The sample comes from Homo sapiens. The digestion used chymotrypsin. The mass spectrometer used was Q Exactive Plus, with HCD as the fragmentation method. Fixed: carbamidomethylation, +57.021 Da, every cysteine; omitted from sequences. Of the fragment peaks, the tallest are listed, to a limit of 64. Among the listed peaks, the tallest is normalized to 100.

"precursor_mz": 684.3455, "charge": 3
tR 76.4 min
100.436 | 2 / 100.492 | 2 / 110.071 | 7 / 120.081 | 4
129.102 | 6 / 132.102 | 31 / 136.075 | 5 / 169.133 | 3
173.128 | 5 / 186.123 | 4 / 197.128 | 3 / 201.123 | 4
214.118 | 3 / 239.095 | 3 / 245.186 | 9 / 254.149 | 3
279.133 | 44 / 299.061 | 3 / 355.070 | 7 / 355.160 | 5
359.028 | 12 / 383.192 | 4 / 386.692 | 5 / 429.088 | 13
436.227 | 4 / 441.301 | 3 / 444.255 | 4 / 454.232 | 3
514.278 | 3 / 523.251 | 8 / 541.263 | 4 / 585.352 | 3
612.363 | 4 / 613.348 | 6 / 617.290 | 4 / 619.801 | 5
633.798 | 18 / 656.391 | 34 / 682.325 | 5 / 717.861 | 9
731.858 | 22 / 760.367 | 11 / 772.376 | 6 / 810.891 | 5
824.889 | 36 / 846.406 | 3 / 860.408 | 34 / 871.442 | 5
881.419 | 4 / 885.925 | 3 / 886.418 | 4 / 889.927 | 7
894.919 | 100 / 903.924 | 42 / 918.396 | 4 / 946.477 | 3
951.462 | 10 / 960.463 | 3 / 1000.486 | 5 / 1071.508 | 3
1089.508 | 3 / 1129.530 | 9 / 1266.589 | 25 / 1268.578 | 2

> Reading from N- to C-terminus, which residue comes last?
L/I = leucine or isoleucine.

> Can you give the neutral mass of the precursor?
From (m/z − 1.00728) × 3 we get 2050.015 Da.

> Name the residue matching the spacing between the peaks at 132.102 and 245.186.
gap=113.084; residue=leucine or isoleucine (L/I); residue mass=113.084

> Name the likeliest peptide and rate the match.
SSRLPCAVEEHPVGEASIL - 99%

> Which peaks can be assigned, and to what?
894.919 -> b17-H2O++, 903.924 -> b17++, 824.889 -> b15++, 860.408 -> b16++, 132.102 -> y1, 1266.589 -> b11, 731.858 -> b13++, 633.798 -> b11++, 760.367 -> b14++, 951.462 -> b18-H2O++, 1129.530 -> b10, 245.186 -> y2, 110.071 -> imm. H, 772.376 -> b7, 682.325 -> b12++, 173.128 -> internal-SI-CO, 871.442 -> b8, 1000.486 -> b9, 386.692 -> b7++, 541.263 -> internal-PVGEAS, 383.192 -> internal-PVGE, 201.123 -> internal-SI, 444.255 -> b4, 436.227 -> b8++, 169.133 -> internal-PV-CO, 960.463 -> b18++, 454.232 -> internal-PVGEA, 197.128 -> internal-PV, 214.118 -> b4-NH3++, 254.149 -> internal-PVG

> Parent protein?
Translation initiation factor IF-2, mitochondrial (MTIF2, P46199), residues 611 to 629.

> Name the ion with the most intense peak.
The annotation at m/z 894.919 is b17-H2O++, which stands for the first 17 residues (SSRLPCAVEEHPVGEAS), charge 2+ after loss of water.

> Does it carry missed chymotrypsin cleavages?
No site was missed.